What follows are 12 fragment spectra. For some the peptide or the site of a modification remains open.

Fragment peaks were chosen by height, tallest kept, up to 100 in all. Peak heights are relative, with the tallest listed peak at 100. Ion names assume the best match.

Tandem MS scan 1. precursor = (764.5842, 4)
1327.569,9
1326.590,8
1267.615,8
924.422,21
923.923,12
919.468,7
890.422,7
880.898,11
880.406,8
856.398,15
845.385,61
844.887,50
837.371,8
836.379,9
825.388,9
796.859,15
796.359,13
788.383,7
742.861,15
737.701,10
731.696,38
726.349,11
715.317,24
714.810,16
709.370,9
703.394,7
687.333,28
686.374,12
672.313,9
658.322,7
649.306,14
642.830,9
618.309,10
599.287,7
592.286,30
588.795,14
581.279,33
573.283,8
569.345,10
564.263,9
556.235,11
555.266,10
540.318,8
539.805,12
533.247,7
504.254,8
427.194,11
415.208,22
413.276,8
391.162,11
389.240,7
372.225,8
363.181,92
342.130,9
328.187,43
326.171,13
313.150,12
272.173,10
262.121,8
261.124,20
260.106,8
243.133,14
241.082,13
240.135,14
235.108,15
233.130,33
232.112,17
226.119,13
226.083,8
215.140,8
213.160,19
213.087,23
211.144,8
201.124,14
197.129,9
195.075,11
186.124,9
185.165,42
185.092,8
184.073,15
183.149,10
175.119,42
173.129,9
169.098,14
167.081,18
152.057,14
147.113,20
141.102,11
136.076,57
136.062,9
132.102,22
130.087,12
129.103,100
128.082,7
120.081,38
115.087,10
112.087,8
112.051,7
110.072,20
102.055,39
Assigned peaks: none
Proposed peptides: not identified

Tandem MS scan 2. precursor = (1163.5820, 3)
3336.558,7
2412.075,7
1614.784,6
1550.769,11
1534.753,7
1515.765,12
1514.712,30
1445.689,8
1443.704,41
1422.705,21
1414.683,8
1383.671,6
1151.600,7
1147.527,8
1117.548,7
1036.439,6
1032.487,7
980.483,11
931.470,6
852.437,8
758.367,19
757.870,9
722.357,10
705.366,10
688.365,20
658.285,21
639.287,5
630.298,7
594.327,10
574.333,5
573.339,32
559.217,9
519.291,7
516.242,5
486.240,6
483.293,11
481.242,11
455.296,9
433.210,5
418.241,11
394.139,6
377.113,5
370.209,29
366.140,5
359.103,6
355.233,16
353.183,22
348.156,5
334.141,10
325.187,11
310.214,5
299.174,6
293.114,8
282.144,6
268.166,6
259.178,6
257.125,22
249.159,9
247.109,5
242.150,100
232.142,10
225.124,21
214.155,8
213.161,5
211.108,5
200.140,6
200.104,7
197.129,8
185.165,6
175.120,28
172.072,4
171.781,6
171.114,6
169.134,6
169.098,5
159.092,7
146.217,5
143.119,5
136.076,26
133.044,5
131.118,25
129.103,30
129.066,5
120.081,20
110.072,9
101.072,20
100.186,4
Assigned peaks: none
Proposed peptides: unassigned

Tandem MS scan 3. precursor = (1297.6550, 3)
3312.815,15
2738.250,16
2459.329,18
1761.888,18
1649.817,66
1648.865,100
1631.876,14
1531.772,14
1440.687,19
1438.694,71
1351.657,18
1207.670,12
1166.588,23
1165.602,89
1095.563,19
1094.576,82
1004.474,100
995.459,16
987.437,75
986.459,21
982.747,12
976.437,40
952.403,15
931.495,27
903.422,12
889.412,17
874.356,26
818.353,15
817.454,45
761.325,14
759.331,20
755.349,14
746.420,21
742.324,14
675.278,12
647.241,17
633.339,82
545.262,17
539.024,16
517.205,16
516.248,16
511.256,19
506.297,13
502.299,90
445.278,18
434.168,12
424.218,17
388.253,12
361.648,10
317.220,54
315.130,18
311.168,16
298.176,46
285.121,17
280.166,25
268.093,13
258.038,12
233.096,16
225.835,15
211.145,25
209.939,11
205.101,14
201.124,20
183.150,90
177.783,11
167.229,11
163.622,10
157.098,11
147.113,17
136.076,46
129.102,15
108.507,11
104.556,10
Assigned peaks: none
Proposed peptides: unassigned

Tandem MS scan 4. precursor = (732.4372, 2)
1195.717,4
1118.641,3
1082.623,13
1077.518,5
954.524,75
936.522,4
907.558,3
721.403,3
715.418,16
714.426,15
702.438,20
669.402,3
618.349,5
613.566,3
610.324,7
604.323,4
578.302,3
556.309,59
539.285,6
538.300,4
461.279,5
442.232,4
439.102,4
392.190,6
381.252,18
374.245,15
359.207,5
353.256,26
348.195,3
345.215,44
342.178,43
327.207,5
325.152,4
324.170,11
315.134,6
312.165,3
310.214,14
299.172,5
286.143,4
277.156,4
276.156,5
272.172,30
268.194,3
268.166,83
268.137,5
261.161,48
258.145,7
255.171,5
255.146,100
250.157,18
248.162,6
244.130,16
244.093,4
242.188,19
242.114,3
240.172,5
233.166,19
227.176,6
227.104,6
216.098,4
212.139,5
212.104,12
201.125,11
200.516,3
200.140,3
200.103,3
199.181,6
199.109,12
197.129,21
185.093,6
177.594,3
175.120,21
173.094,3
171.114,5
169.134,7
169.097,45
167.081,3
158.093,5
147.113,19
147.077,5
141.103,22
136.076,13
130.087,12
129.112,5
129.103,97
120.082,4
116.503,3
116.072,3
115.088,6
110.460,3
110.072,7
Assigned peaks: none
Proposed peptides: no confident match

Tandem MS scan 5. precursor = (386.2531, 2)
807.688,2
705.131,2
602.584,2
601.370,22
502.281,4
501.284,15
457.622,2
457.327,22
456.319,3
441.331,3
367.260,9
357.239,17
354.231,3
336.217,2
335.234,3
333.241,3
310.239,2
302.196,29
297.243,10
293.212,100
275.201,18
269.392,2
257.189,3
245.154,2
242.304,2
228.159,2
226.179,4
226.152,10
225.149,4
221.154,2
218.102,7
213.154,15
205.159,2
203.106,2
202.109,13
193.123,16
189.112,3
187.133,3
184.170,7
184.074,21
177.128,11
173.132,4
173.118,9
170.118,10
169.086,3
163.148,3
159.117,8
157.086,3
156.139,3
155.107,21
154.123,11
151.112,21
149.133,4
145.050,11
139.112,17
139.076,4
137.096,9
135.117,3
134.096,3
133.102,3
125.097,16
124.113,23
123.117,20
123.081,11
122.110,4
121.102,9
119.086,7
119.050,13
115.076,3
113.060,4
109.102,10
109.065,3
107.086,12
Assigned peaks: none
Proposed peptides: no confident match

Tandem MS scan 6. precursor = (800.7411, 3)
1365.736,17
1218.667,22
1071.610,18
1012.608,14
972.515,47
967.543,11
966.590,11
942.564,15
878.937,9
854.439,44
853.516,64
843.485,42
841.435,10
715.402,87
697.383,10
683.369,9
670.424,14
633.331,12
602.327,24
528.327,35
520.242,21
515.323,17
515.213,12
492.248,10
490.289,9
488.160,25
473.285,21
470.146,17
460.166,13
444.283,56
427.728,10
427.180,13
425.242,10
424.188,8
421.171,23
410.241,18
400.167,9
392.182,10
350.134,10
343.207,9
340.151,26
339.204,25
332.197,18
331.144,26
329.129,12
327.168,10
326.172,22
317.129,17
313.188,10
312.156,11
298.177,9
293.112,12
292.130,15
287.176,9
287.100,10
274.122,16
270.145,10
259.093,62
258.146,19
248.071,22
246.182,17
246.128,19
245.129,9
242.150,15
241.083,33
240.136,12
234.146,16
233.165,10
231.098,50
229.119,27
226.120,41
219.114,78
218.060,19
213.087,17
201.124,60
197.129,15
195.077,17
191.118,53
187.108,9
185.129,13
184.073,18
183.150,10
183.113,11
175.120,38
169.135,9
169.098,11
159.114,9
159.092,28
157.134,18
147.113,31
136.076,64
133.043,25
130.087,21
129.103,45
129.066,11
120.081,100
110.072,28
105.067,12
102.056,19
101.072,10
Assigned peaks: 133.04 imm C(cam) | 136.08 imm Y | 175.12 y1 | 245.13 y4-NH3++ | 312.16 b3-NH3 | 492.25 b4 | 633.33 y11++ | 841.44 y15++
Proposed peptides:
  NITYINVDMATLKSAC(+57.02)VSMLR | 30%

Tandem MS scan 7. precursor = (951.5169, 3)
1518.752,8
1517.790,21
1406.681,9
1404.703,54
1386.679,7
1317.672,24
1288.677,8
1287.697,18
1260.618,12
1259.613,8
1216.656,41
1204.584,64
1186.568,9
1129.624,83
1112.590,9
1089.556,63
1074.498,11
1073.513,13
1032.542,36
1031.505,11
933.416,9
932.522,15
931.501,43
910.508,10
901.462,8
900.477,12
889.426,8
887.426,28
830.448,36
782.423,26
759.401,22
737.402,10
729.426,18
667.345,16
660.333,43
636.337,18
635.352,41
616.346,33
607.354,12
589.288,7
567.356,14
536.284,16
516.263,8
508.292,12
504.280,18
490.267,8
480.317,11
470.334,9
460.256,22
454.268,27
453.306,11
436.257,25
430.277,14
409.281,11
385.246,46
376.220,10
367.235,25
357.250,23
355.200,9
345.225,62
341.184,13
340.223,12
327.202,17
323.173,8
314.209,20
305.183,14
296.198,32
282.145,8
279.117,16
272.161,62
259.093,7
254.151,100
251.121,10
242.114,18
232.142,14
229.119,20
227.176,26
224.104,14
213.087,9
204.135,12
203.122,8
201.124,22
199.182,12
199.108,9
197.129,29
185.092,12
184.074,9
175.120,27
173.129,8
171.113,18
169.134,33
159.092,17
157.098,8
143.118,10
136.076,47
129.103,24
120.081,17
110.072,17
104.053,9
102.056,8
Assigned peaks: none
Proposed peptides: unassigned

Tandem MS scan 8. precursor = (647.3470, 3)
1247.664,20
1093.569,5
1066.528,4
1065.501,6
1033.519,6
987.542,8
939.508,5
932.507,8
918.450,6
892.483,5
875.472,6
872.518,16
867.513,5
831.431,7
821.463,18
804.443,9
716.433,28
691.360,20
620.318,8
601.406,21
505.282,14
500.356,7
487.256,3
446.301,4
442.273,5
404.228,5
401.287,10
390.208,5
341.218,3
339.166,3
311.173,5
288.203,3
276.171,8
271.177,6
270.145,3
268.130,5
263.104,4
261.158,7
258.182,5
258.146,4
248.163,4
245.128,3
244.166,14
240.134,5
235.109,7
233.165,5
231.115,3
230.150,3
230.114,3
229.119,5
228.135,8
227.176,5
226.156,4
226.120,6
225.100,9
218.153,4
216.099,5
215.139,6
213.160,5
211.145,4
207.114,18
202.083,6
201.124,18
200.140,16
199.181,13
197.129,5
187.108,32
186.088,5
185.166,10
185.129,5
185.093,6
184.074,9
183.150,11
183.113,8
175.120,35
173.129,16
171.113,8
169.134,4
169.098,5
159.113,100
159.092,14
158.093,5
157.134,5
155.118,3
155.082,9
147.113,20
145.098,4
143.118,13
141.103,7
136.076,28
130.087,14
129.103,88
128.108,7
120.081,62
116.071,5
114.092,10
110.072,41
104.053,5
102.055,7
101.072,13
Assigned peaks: none
Proposed peptides: none found

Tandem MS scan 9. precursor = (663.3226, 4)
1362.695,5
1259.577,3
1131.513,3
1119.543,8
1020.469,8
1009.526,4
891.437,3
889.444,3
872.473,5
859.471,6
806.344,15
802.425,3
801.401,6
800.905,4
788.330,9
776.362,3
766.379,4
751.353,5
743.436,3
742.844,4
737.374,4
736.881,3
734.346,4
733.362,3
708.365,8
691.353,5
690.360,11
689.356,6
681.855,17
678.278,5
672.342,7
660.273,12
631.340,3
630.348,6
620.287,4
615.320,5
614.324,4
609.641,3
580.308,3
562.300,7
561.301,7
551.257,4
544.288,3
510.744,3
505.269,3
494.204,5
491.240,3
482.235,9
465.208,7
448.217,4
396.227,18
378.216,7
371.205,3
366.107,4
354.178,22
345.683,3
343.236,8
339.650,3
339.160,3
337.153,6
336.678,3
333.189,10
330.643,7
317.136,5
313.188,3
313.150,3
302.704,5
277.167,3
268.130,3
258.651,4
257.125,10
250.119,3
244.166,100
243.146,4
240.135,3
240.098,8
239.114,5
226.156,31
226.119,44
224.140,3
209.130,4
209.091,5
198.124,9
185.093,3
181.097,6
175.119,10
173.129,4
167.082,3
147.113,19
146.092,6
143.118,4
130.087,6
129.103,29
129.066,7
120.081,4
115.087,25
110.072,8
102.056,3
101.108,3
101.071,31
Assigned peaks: none
Proposed peptides: not identified

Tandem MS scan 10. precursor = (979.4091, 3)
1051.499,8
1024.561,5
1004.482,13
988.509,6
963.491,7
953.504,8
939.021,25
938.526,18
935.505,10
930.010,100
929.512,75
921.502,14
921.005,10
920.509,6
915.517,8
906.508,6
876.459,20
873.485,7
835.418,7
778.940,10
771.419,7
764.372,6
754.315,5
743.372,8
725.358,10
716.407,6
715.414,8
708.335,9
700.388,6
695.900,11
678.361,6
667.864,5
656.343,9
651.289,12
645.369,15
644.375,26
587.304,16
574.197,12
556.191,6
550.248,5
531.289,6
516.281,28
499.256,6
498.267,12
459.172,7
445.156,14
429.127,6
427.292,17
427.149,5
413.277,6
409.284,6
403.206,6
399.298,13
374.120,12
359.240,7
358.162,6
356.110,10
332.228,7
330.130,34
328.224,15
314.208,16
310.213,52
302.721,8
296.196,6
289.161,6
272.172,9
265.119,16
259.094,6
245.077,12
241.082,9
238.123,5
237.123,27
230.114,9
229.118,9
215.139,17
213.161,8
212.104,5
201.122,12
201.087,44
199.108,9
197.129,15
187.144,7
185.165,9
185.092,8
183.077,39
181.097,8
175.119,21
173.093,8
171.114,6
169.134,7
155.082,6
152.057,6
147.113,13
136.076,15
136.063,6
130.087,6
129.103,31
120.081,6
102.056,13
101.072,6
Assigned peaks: none
Proposed peptides: no peptide assigned

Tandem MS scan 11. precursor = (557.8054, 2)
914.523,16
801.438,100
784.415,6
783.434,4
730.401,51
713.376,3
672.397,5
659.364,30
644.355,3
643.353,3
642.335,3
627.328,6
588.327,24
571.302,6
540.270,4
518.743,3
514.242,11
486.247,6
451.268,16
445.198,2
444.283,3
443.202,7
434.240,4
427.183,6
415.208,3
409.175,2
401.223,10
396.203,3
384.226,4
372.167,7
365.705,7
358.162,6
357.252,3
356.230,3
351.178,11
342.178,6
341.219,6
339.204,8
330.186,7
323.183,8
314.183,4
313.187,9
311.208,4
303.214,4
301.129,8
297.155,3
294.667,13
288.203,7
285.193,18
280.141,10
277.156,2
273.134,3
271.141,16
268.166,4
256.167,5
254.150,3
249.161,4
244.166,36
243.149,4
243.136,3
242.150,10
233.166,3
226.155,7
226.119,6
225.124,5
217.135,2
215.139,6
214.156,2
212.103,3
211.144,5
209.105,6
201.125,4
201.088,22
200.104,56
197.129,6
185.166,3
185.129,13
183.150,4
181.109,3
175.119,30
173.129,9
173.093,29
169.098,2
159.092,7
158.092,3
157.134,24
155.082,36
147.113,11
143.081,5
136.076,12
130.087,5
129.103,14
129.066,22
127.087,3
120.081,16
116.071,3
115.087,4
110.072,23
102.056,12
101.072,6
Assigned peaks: 102.06 imm E | 129.10 y1-H2O | 130.09 y1-NH3 | 147.11 y1 | 173.09 a2 | 201.09 b2 | 226.16 y2-H2O | 244.17 y2 | 357.25 y3 | 358.16 internal-LED | 401.22 y7++ | 444.28 y4 | 445.20 internal-EDLS | 672.40 y6 | 783.43 y7-H2O | 784.42 y7-NH3 | 801.44 y7 | 914.52 y8
Proposed peptides:
  AELEDLSLPK | 95%
Bonds covered: 7 of 9
Organism: Neurospora crassa
Stretches of unproven order: A1-E2, D5-L6

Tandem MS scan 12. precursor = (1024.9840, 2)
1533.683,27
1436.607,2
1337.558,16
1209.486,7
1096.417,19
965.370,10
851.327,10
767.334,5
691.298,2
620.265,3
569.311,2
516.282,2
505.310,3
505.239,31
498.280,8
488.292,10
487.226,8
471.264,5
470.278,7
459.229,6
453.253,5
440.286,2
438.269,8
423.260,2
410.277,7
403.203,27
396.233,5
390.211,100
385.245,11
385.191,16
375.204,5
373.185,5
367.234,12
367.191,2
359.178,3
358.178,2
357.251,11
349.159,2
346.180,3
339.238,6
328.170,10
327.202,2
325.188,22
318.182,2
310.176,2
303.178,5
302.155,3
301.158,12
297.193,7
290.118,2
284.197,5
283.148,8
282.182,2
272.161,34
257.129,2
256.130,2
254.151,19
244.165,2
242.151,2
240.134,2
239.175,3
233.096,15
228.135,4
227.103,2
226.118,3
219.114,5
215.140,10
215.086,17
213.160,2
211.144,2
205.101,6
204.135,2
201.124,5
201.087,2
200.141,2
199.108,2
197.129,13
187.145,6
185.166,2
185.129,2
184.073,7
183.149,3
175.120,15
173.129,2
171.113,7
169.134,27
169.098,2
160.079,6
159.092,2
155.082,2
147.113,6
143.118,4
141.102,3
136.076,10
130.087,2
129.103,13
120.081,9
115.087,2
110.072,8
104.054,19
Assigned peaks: none
Proposed peptides: none found

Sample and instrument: Origin (species): Neurospora crassa. The study asks how Neurospora crassa changes protein phosphorylation in the first minutes after sensing plant cell wall-related sugars. Sucrose-grown wild-type mycelium was starved briefly, then shifted for 2 min to D-galacturonic acid plus L-rhamnose, D-glucose, D-xylose, cellobiose or glucomannodextrins, or kept for 1 h without carbon, with 4 biological replicates. Global proteome and IMAC-enriched phosphoproteome were measured label-free. The digesting enzyme was trypsin. Instrument: Q Exactive.